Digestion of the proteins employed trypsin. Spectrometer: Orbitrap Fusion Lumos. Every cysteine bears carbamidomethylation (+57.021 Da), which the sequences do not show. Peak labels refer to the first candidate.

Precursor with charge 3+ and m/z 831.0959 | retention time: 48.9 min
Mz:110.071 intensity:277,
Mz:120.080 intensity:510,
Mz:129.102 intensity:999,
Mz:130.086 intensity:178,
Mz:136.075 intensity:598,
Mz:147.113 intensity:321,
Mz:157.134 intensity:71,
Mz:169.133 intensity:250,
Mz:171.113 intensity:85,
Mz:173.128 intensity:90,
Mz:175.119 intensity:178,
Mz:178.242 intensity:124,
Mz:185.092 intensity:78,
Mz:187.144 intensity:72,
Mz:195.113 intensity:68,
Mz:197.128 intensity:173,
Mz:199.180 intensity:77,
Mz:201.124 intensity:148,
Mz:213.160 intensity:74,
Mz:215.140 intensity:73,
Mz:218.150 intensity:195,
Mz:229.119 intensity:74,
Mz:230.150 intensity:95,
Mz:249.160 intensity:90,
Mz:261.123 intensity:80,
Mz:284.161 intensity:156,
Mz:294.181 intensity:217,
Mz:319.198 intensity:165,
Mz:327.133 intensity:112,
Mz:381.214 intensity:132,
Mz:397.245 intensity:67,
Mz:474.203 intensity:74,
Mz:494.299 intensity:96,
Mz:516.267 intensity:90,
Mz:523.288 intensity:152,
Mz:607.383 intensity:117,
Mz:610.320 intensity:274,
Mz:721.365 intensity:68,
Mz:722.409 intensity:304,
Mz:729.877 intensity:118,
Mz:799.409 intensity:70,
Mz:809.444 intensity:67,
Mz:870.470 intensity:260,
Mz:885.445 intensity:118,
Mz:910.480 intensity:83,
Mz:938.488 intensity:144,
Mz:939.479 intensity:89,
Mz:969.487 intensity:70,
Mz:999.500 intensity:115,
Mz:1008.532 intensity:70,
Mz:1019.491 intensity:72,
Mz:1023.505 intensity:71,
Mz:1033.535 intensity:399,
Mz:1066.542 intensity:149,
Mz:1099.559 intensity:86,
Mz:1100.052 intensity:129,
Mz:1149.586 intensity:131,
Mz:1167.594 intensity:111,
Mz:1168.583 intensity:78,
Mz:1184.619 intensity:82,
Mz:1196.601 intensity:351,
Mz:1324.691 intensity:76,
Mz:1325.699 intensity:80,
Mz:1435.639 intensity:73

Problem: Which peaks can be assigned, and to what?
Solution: 147.113 y1 +K, 218.150 y2 +A, 319.198 y3 +T, 523.288 y5 +GF, 610.320 y6 +S, 870.470 y8 +FL, 1033.535 y9 +Y, 1196.601 y10 +Y, 1324.691 y11 +K, 885.445 y15++, 999.500 y17++ +LD, 1099.559 y19++ +SI, 195.113 b2 +PP, 294.181 b3 +V, 381.214 b4 +S, 494.299 b5 +I, 607.383 b6 +L, 722.409 b7 +D, 809.444 b8 +S, 938.488 b9 +E, 1066.542 b10 +Q, 1167.594 b11 +T, 729.877 b13++ +KY, 129.102 y1-H2O, 130.086 y1-NH3, 201.124 y2-NH3, 1149.586 b11-H2O, 721.365 b13-NH3++, 169.133 PV-CO internal, 197.128 PV internal, 229.119 LD internal, 230.150 TK internal, 284.161 PVS internal, 327.133 YY internal, 397.245 PVSI internal, 474.203 YYF internal, 120.080 immonium F, 136.075 immonium Y, 1100.052 y19++ isotope, 1325.699 y11 isotope

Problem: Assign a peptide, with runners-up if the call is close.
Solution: PPVSILDSEQTKYYFLSGFTAK
Match confidence: 0.99

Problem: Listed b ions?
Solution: b2, b3, b4, b5, b6, b7, b8, b9, b10, b11 and b13.

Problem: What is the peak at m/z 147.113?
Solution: It is y1 at m/z 147.113: the last residue (K), charge 1+.